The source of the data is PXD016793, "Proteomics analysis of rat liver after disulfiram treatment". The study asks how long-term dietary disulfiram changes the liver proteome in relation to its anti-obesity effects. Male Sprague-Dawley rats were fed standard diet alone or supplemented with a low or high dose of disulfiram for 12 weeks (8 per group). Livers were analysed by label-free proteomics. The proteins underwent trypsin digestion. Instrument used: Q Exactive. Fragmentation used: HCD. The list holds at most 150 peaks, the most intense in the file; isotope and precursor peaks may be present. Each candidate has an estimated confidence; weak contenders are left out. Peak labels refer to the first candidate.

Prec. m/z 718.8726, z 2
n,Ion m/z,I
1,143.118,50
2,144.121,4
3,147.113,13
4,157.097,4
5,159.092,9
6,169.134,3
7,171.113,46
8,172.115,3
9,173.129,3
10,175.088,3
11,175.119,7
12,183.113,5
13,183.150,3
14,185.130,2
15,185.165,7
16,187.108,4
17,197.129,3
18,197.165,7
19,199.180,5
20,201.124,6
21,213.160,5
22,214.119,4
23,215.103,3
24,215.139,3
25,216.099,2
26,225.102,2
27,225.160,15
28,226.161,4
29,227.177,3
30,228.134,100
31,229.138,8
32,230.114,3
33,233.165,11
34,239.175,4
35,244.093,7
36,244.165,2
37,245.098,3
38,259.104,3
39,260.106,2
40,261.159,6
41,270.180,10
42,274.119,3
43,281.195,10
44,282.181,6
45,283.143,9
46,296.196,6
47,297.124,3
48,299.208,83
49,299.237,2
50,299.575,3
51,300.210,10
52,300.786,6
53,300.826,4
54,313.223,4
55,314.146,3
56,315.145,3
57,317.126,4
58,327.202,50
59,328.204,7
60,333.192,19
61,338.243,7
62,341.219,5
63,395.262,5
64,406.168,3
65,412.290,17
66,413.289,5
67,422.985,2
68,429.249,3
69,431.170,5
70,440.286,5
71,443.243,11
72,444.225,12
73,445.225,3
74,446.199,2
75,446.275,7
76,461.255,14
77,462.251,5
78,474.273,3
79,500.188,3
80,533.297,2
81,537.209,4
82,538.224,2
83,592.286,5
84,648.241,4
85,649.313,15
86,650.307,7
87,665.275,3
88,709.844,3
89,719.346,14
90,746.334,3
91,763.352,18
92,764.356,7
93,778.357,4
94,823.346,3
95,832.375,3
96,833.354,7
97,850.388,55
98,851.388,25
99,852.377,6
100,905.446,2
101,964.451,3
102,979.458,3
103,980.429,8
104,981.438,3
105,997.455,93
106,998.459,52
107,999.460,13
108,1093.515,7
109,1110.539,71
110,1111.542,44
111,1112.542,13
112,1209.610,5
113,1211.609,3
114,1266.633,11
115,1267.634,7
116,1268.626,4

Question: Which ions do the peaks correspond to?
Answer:
mz,ion
147.113,y1 +K
333.192,y2 +W
461.255,y3 +Q
592.286,y4 +M
649.313,y5 +G
763.352,y6 +N
850.388,y7 +S
997.455,y8 +F
1110.539,y9 +I
1209.610,y10 +V
1266.633,y11 +G
171.113,b2 +GL
228.134,b3 +G
327.202,b4 +V
440.286,b5 +I
443.243,y3-H2O
444.225,y3-NH3
746.334,y6-NH3
832.375,y7-H2O
833.354,y7-NH3
980.429,y8-NH3
1093.515,y9-NH3
143.118,a2
299.208,a4
412.290,a5
157.097,internal GV
185.165,internal VI-CO
213.160,internal VI
233.165,internal IF-CO
259.104,internal SNG
260.106,internal MQ
261.159,internal IF
270.180,internal LGV
315.145,internal QW
317.126,internal GMQ
431.170,internal NGMQ
159.092,imm. W
144.121,a2 isotope
172.115,b2 isotope
229.138,b3 isotope
300.210,a4 isotope
328.204,b4 isotope
445.225,y3-NH3 isotope
764.356,y6 isotope
851.388,y7 isotope
981.438,y8-NH3 isotope
998.459,y8 isotope
999.460,y8 2nd isotope
1111.542,y9 isotope
1112.542,y9 2nd isotope
1267.634,y11 isotope
1268.626,y11 2nd isotope

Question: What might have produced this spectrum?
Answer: {"GLGVIFSNGMQWK": "99%"}

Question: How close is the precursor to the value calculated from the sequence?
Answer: Calculated m/z 718.8714 implies an error of +1.7 ppm.

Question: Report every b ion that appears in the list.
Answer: b2, b3, b4 and b5.

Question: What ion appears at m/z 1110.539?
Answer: Peak at m/z 1110.539, assigned y9: the last 9 residues (IFSNGMQWK), charge 1+.

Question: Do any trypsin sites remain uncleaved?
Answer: No site was missed.